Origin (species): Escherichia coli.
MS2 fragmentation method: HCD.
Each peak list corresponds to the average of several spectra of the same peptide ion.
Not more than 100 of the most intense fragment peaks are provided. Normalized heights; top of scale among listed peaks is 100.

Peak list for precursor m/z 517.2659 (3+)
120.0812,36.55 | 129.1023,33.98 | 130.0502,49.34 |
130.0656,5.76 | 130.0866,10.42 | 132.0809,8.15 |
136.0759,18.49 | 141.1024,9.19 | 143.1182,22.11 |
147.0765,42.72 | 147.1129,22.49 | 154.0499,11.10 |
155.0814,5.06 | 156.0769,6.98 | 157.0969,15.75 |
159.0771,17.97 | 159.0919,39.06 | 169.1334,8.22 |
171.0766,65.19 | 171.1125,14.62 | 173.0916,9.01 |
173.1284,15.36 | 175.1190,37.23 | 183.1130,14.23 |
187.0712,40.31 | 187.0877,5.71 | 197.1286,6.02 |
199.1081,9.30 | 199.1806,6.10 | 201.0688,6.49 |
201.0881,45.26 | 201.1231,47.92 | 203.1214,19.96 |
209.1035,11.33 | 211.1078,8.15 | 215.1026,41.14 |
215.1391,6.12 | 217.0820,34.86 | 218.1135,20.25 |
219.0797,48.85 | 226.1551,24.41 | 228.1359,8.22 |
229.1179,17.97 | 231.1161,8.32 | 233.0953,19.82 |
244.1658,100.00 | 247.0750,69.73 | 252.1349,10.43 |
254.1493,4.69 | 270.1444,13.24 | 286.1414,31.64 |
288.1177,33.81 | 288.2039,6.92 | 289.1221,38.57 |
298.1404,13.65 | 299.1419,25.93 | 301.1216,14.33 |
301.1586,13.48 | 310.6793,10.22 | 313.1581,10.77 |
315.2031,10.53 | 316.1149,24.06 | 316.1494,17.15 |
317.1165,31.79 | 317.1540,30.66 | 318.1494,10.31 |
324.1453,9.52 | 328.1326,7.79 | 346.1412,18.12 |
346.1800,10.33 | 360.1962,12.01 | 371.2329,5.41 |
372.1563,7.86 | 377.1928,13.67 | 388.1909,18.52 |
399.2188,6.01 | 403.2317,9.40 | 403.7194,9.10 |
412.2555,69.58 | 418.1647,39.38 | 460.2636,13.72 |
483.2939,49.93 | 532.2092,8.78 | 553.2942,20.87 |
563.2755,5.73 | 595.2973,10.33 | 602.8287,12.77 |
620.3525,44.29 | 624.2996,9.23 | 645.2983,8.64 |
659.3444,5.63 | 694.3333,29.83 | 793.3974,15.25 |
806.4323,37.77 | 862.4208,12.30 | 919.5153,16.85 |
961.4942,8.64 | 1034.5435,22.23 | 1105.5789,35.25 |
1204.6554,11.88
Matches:
1. VN(+0.98)MVADLWHAPAPK, probability 99%
Modified residues: deamidation on N2; Elemental formula: C71H108N18O19S; Calculated mass: 1548.7759 Da
Peaks accounted for: y1-H2O+ (129.1023) | y1-NH3+ (130.0866) | y1+ (147.1129) | W immonium (159.0919) | b2+ (215.1026) | y2-H2O+ (226.1551) | y2+ (244.1658) | int. VAD (286.1414) | y6++ (310.6793) | y3+ (315.2031) | a3+ (318.1494) | b3-H2O+ (328.1326) | b3+ (346.1412) | int. HAPA (377.1928) | int. VADL (399.2188) | y7++ (403.7194) | y4+ (412.2555) | y8++ (460.2636) | y5+ (483.2939) | y10++ (553.2942) | y11++ (602.8287) | y6+ (620.3525) | b12-NH3++ (645.2983) | y12-H2O++ (659.3444) | y7+ (806.4323) | y8+ (919.5153) | y9+ (1034.5435) | y10+ (1105.5789) | y11+ (1204.6554)